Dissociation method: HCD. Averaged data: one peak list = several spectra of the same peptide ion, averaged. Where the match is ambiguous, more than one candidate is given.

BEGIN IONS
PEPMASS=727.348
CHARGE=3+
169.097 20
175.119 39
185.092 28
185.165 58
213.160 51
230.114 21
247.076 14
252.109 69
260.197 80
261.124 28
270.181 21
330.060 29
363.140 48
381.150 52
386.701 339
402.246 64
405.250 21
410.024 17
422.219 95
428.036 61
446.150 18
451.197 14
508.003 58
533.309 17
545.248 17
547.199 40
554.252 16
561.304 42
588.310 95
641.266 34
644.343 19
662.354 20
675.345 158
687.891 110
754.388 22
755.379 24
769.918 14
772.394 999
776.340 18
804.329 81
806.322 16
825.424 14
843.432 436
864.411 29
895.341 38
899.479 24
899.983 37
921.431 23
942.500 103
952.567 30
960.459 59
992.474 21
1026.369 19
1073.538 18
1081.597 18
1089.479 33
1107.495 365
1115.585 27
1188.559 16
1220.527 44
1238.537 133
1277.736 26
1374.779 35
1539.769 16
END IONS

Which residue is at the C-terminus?
Arginine, i.e. R.

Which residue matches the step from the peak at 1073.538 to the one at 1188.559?
The observed gap, 115.021, agrees with the residue mass of aspartate (D), 115.027.

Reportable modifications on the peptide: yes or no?
No modification to report.

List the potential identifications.
IVGYGATSDGADMVAPSGEGAVR [99%]

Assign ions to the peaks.
175.119 y1 | 402.246 y4 | 588.310 y6 | 675.345 y7 | 772.394 y8 | 386.701 y8 2+ | 843.432 y9 | 422.219 y9 2+ | 942.500 y10 | 1073.538 y11 | 1188.559 y12 | 213.160 b2 | 270.181 b3 | 561.304 b6 | 662.354 b7 | 864.411 b9 | 921.431 b10 | 992.474 b11 | 1107.495 b12 | 1238.537 b13 | 754.388 y8-H2O | 825.424 y9-H2O | 644.343 b7-H2O | 1089.479 b12-H2O | 1220.527 b13-H2O | 185.165 a2 | 533.309 a6 | 169.097 internal-AP | 185.092 internal-PS | 230.114 internal-GAT | 247.076 internal-DM

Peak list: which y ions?
y1, y4, y6, y7, y8, y9, y10, y11 and y12.

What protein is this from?
3-oxoacyl-[acyl-carrier-protein] synthase 1 (fabB, P0A953), residues 257 to 279.

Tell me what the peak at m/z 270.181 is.
mz=270.181; ion=b3; description=the first 3 residues (IVG), charge 1+